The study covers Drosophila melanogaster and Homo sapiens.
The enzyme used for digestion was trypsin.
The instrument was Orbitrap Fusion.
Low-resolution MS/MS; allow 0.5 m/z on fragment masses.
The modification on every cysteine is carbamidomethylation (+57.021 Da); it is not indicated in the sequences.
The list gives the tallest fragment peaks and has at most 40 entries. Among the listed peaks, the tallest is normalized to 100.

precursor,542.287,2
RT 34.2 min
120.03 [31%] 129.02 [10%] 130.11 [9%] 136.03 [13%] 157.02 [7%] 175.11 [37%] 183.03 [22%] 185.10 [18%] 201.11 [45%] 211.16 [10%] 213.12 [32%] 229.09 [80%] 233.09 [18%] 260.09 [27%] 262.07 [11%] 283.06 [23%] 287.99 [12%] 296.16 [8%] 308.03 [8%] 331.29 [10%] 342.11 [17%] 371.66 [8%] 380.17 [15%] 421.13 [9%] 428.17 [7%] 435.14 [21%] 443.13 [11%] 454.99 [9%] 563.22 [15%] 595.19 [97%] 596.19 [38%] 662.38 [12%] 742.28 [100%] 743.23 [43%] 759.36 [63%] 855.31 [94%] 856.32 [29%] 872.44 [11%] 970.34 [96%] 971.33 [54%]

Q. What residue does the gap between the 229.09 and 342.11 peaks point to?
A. They sit 113.02 apart, and that matches leucine or isoleucine (L/I) (residue mass 113.08).

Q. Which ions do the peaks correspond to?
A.
- y1+ +R, 175.11
- y2+ +L, 287.99
- y3+ +F, 435.14
- y4+ +C, 595.19
- y5+ +F, 742.28
- y5++, 371.66
- y6+ +L, 855.31
- y6++, 428.17
- y7+ +D, 970.34
- b2+ +ID, 229.09
- b3+ +L, 342.11
- y1-H2O+, 157.02
- a2+, 201.11
- F immonium, 120.03
- y4+ M+1, 596.19
- y5+ M+1, 743.23
- y6+ M+1, 856.32
- y7+ M+1, 971.33

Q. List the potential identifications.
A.
1) IDLFCFLR (prob. 0.99)

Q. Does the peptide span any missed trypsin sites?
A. Zero missed sites.